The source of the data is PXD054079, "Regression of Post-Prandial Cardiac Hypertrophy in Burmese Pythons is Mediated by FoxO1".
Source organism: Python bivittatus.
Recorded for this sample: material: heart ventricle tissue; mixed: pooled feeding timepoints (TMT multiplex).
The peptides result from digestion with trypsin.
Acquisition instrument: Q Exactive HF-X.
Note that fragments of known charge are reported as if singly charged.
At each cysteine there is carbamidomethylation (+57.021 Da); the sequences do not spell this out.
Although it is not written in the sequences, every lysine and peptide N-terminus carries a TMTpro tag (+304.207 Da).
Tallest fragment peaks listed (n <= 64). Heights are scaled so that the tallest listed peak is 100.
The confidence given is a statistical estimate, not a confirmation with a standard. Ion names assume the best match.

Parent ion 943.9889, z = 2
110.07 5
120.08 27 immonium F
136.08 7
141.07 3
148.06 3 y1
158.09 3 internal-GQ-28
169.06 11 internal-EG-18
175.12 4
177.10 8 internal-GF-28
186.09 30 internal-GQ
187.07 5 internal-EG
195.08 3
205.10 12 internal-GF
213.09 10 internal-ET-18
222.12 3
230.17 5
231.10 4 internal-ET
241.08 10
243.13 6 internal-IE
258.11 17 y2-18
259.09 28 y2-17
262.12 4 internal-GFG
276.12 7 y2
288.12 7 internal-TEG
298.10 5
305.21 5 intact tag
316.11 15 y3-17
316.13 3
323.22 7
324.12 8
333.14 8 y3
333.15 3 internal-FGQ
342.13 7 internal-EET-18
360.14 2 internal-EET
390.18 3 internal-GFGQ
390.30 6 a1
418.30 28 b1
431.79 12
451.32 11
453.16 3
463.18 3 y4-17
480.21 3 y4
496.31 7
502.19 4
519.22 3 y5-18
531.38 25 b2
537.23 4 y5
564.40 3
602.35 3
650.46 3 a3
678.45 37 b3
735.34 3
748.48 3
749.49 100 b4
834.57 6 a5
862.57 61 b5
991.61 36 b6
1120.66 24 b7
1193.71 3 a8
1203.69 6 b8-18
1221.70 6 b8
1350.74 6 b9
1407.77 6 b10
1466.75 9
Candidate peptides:
* LLFAIEETEGFGQE (prob. 99%)
Modifications: only the fixed ones
Monoisotopic mass: 1885.9634 Da
Error: -0.1 ppm
Intensity explained: 83%
Precursor neutral mass: 1885.963 Da